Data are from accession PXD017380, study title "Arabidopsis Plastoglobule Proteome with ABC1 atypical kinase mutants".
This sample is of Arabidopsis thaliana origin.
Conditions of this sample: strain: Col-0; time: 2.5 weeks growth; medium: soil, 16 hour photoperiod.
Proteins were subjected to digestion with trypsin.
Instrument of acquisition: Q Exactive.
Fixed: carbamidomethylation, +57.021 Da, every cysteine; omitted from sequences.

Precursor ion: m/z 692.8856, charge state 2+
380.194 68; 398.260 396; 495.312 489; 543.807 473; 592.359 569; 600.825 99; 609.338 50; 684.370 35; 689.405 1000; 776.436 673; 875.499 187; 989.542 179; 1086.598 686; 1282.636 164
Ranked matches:
1. LANPNVSPPPPPGK | 0.90
Elemental formula: C63H101N17O18
Theoretical neutral mass: 1383.7510 Da
Cleavages seen: 6 of 13
Precursor neutral mass: 1383.757 Da
Residues whose order the peaks leave open: L1-A2, P8-K14
Ions assigned:
y7 689.405
y11 1086.598
y8 776.436
y11²⁺ 543.807
y9 875.499
y10 989.542
y12²⁺ 600.825
b6 609.338
precursor-NH3²⁺ 684.370